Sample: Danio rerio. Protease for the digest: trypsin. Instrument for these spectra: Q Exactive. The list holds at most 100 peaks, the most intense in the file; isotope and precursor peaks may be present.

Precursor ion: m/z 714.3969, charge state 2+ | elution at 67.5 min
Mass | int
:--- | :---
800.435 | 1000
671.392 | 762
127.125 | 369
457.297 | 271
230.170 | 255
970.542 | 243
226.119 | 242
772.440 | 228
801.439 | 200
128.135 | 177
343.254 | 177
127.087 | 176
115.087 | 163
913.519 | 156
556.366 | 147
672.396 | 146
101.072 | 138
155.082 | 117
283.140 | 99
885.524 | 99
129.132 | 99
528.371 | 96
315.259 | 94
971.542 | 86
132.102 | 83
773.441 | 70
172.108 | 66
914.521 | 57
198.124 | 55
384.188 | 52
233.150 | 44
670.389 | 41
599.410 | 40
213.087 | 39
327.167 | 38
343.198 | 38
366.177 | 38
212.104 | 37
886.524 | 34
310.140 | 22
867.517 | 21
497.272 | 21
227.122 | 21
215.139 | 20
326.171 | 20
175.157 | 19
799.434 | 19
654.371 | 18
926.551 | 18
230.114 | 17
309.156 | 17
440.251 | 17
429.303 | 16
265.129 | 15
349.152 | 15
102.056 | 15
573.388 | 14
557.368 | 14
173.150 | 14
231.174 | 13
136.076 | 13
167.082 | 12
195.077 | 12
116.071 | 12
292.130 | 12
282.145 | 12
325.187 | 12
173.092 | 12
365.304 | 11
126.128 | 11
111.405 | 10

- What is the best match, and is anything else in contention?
  (tmt)-INVDEIGPQTL (99%)

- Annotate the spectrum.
  imm. Q (101.07); imm. E (102.06); tag reporter (126.13); internal GP-CO (127.09); tag reporter (127.13); tag reporter (128.14); tag reporter (129.13); y1 (132.10); internal GP (155.08); internal PQ-CO (198.12); internal QT-H2O (212.10); y2-H2O (215.14); internal PQ (226.12); internal PQ isotope (227.12); internal QT (230.11); whole tag (230.17); whole tag isotope (231.17); y2 (233.15); internal GPQ (283.14); internal PQT-H2O (309.16); a1 (315.26); internal PQT (327.17); y3-H2O (343.20); b1 (343.25); internal GPQT (384.19); a2 (429.30); y4-H2O (440.25); b2 (457.30); y5-H2O (497.27); a3 (528.37); b3 (556.37); b3 isotope (557.37); b4-NH3 (654.37); b4 (671.39); b4 isotope (672.40); a5 (772.44); a5 isotope (773.44); b5 (800.44); b5 isotope (801.44); a6 (885.52); a6 isotope (886.52); b6 (913.52); b6 isotope (914.52); b7 (970.54); b7 isotope (971.54)

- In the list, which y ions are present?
  y1 and y2.

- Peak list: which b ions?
  b1, b2, b3, b4, b5, b6 and b7.

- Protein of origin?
  Hemoglobin, beta adult 2 (hbba2, Q6ZM12), residues 19 to 29.